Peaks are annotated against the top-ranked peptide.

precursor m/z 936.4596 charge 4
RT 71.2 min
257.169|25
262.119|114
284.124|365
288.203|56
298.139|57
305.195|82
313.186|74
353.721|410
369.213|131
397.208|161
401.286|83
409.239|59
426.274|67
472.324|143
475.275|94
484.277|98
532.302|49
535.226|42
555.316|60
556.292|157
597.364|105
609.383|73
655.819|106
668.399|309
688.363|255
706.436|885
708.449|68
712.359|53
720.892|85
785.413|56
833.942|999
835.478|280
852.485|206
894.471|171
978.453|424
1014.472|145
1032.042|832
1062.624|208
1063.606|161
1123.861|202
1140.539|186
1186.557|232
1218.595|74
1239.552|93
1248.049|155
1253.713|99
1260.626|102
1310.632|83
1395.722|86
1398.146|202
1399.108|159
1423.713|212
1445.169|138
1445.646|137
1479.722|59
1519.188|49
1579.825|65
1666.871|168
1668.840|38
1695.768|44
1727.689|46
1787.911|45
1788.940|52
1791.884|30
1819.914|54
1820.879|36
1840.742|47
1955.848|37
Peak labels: 706.436 y6, 978.453 y17²⁺, 353.721 y6²⁺, 835.478 y7, 1398.146 b26²⁺, 894.471 b17²⁺, 1063.606 y9, 472.324 y4, 1445.646 b27-H2O²⁺, 597.364 b6, 1253.713 b12, 484.277 b5, 401.286 y3, 305.195 y5²⁺, 1218.595 b23²⁺, 609.383 y5, 1579.825 b15, 409.239 y7-H2O²⁺, 1479.722 y13, 288.203 y2, 712.359 b20³⁺, 532.302 y9²⁺, 1519.188 b28²⁺, 1787.911 b17, 1695.768 y15, 535.226 int PDNHA
Proposed sequence: ALAVELLDKVSNPDNHAPYSEGDEDDLEPHAIIR
ID confidence: 99%
PTMs: none
Formula: C162H252N44O58
Monoisotopic mass: 3741.8122 Da
Bond coverage: 17 of 33
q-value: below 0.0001
Species: Mus musculus
Residues whose order the peaks leave open: A1-E5, L7-N12, P13-N15, H16-A17, P18-Y19, G22-D23, E24-D25, I33-R34

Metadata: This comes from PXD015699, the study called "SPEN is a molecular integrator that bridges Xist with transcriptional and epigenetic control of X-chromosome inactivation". In terms of species, the sample is from Mus musculus. Experimental condition: material: nuclear extract; extract: GFP-trap immunoprecipitate. Digestion of the proteins employed trypsin. Instrument: Q Exactive HF-X; fragmentation: HCD.